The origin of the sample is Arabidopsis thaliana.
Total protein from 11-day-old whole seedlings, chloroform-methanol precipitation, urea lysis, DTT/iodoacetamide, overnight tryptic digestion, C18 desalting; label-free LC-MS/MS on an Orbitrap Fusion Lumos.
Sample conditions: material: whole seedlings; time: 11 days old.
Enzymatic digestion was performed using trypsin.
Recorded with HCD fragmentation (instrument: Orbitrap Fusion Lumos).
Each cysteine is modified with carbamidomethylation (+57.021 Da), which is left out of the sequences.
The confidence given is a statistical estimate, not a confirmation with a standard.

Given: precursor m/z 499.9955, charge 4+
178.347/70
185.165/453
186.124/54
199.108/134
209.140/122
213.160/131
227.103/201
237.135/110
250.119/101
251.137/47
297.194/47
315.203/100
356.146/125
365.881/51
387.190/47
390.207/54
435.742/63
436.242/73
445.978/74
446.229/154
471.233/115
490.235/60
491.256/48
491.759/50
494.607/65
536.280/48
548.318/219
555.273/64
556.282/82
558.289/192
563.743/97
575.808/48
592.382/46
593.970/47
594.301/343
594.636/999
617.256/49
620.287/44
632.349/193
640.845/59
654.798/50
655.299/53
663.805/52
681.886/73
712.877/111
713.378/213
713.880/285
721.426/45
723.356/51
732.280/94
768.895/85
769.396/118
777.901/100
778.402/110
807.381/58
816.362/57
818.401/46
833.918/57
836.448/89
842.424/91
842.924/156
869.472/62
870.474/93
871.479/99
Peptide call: TREDDDEHKISIGPQEK
Match confidence: 90%
Competing matches: none found
Bonds covered: 7 of 16
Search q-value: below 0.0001
Observed mass: 1995.953 Da
Order not fixed by the main ion series: T1-D5, E7-K9, P14-K17
What each peak is: y4^2+ (251.137); y3-NH3 (387.190); y8^2+ (436.242); y5 (558.289); b9^2+ (563.743); b5 (617.256); b10^2+ (620.287); b11-H2O^2+ (654.798); b11-NH3^2+ (655.299); b11^2+ (663.805); b6 (732.280); y8 (871.479)